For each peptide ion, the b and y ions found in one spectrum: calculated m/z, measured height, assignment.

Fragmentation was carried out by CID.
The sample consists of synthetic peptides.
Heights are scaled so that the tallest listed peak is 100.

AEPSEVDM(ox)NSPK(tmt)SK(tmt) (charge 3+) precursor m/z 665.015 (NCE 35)
1. {459.313, 78} (y4(2+))
2. {502.829, 22} (y5(2+))
3. {559.850, 22} (y6(2+))
4. {613.283, 22} (b6)
5. {633.368, 44} (y7(2+))
6. {690.881, 56} (y8(2+))
7. {740.416, 44} (y9(2+))
8. {804.937, 22} (y10(2+))
9. {848.453, 11} (y11(2+))
10. {896.979, 100} (y12(2+))

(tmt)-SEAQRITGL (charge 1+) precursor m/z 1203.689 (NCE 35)
1. {446.245, 18} (b2)
2. {517.282, 16} (b3)
3. {559.356, 8} (y5)
4. {645.341, 39} (b4)
5. {687.415, 5} (y6)
6. {758.452, 100} (y7)
7. {801.442, 51} (b5)
8. {887.495, 10} (y8)
9. {914.526, 11} (b6)
10. {1015.573, 8} (b7)
11. {1072.595, 32} (b8)

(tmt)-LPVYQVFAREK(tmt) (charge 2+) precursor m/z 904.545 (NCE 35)
1. {343.254, 44} (b1)
2. {376.276, 41} (y1)
3. {440.307, 2} (b2)
4. {489.800, 2} (y6(2+))
5. {505.318, 6} (y2)
6. {539.375, 9} (b3)
7. {635.361, 4} (y8(2+))
8. {652.390, 4} (b9(2+))
9. {661.419, 7} (y3)
10. {702.439, 9} (b4)
11. {716.911, 4} (b10(2+))
12. {732.457, 9} (y4)
13. {733.422, 100} (y10(2+))
14. {830.497, 13} (b5)
15. {879.525, 13} (y5)
16. {929.566, 19} (b6)
17. {978.593, 9} (y6)
18. {1076.634, 6} (b7)
19. {1106.652, 11} (y7)
20. {1147.671, 4} (b8)
21. {1269.715, 13} (y8)
22. {1303.772, 2} (b9)
23. {1368.784, 4} (y9)
24. {1432.815, 7} (b10)
25. {1465.836, 98} (y10)

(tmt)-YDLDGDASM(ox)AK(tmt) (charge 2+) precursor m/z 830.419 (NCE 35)
1. {376.276, 10} (y1)
2. {393.234, 6} (b1)
3. {447.313, 8} (y2)
4. {508.260, 45} (b2)
5. {594.348, 2} (y3)
6. {621.345, 10} (b3)
7. {681.380, 5} (y4)
8. {736.371, 100} (b4)
9. {752.417, 57} (y5)
10. {793.393, 3} (b5)
11. {867.444, 1} (y6)
12. {908.420, 70} (b6)
13. {924.466, 64} (y7)
14. {979.457, 7} (b7)
15. {1039.493, 8} (y8)
16. {1066.489, 3} (b8)
17. {1152.577, 24} (y9)
18. {1213.524, 3} (b9)
19. {1267.604, 7} (y10)
20. {1284.562, 6} (b10)

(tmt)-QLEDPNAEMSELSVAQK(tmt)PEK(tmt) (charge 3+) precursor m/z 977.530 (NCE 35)
1. {358.229, 6} (b1)
2. {376.276, 10} (y1)
3. {471.313, 5} (b2)
4. {480.318, 2} (y4(2+))
5. {505.318, 2} (y2)
6. {544.347, 2} (y5(2+))
7. {579.866, 5} (y6(2+))
8. {600.355, 12} (b3)
9. {602.371, 33} (y3)
10. {629.400, 5} (y7(2+))
11. {715.382, 76} (b4)
12. {729.458, 5} (y9(2+))
13. {812.435, 1} (b5)
14. {837.496, 6} (y11(2+))
15. {903.016, 9} (y12(2+))
16. {926.478, 10} (b6)
17. {959.629, 16} (y4)
18. {967.537, 3} (y13(2+))
19. {997.515, 6} (b7)
20. {1003.056, 3} (y14(2+))
21. {1060.077, 1} (y15(2+))
22. {1087.688, 7} (y5)
23. {1108.604, 100} (y16(2+))
24. {1126.558, 11} (b8)
25. {1158.725, 23} (y6)
26. {1165.109, 40} (b17(2+))
27. {1166.117, 17} (y17(2+))
28. {1230.638, 4} (y18(2+))
29. {1257.598, 10} (b9)
30. {1278.157, 10} (b19(2+))
31. {1287.180, 9} (y19(2+))
32. {1344.630, 12} (b10)
33. {1457.909, 3} (y9)
34. {1473.673, 4} (b11)
35. {1586.757, 3} (b12)
36. {1673.789, 2} (b13)
37. {1772.857, 1} (b14)
38. {1971.953, 1} (b16)

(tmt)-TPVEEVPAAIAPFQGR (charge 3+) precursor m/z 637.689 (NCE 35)
1. {232.140, 2} (y2)
2. {302.664, 3} (y5(2+))
3. {331.218, 2} (b1)
4. {338.182, 4} (y6(2+))
5. {394.724, 2} (y7(2+))
6. {428.271, 2} (b2)
7. {430.243, 1} (y8(2+))
8. {507.267, 3} (y4)
9. {514.288, 85} (y10(2+))
10. {527.339, 24} (b3)
11. {563.822, 10} (y11(2+))
12. {604.320, 100} (y5)
13. {628.343, 8} (y12(2+))
14. {656.382, 3} (b4)
15. {675.357, 39} (y6)
16. {785.424, 16} (b5)
17. {788.441, 19} (y7)
18. {790.925, 4} (y15(2+))
19. {859.478, 7} (y8)
20. {884.493, 60} (b6)
21. {930.516, 2} (y9)
22. {1027.568, 15} (y10)
23. {1123.620, 6} (b9)
24. {1236.704, 1} (b10)
25. {1307.741, 1} (b11)

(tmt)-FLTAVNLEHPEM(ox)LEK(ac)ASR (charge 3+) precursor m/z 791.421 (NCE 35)
1. {262.151, 2} (y2)
2. {333.188, 3} (y3)
3. {377.239, 8} (b1)
4. {490.323, 8} (b2)
5. {503.294, 13} (y4)
6. {511.253, 1} (y8(2+))
7. {559.779, 24} (y9(2+))
8. {591.370, 7} (b3)
9. {628.309, 86} (y10(2+))
10. {632.336, 10} (y5)
11. {662.407, 24} (b4)
12. {676.382, 8} (b10(2+))
13. {692.830, 3} (y11(2+))
14. {740.904, 22} (b11(2+))
15. {745.420, 14} (y6)
16. {749.372, 15} (y12(2+))
17. {761.476, 23} (b5)
18. {806.393, 5} (y13(2+))
19. {814.421, 7} (b12(2+))
20. {855.928, 2} (y14(2+))
21. {870.963, 4} (b13(2+))
22. {875.519, 29} (b6)
23. {891.446, 4} (y15(2+))
24. {892.456, 11} (y7)
25. {935.485, 15} (b14(2+))
26. {941.970, 9} (y16(2+))
27. {988.603, 17} (b7)
28. {998.512, 12} (y17(2+))
29. {1020.537, 5} (b15(2+))
30. {1021.498, 13} (y8)
31. {1056.056, 37} (b16(2+))
32. {1099.572, 11} (b17(2+))
33. {1117.646, 73} (b8)
34. {1118.551, 100} (y9)
35. {1254.704, 10} (b9)
36. {1255.610, 14} (y10)
37. {1351.757, 1} (b10)
38. {1384.653, 2} (y11)

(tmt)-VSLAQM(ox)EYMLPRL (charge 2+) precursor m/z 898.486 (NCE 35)
1. {329.239, 50} (b1)
2. {385.256, 50} (y3)
3. {416.271, 33} (b2)
4. {498.340, 42} (y4)
5. {529.355, 42} (b3)
6. {600.392, 50} (b4)
7. {629.380, 25} (y5)
8. {728.450, 42} (b5)
9. {734.370, 17} (y12(2+))
10. {792.444, 100} (y6)
11. {832.939, 67} (b12(2+))
12. {875.486, 33} (b6)
13. {921.486, 17} (y7)
14. {1004.528, 58} (b7)
15. {1068.522, 17} (y8)
16. {1167.592, 17} (b8)
17. {1196.580, 17} (y9)
18. {1267.617, 25} (y10)
19. {1298.632, 25} (b9)
20. {1380.701, 8} (y11)
21. {1411.716, 42} (b10)
22. {1467.733, 42} (y12)

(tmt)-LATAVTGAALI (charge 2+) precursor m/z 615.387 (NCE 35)
1. {245.186, 33} (y2)
2. {414.291, 33} (b2)
3. {545.329, 50} (y6)
4. {586.376, 33} (b4)
5. {685.445, 83} (b5)
6. {786.492, 17} (b6)
7. {914.551, 33} (b8)
8. {985.588, 100} (b9)

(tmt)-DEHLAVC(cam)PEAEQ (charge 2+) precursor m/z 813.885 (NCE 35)
1. {345.197, 14} (b1)
2. {347.156, 1} (y3)
3. {447.748, 2} (b6(2+))
4. {474.240, 2} (b2)
5. {527.763, 8} (b7(2+))
6. {573.251, 31} (y5)
7. {577.269, 1} (y10(2+))
8. {611.299, 10} (b3)
9. {640.811, 21} (b9(2+))
10. {641.790, 2} (y11(2+))
11. {676.329, 26} (b10(2+))
12. {724.383, 16} (b4)
13. {733.282, 42} (y6)
14. {740.851, 100} (b11(2+))
15. {795.420, 27} (b5)
16. {832.351, 2} (y7)
17. {894.488, 70} (b6)
18. {903.388, 5} (y8)
19. {1016.472, 3} (y9)
20. {1054.519, 40} (b7)
21. {1153.531, 2} (y10)
22. {1280.614, 3} (b9)
23. {1282.573, 14} (y11)
24. {1351.651, 4} (b10)
25. {1480.694, 2} (b11)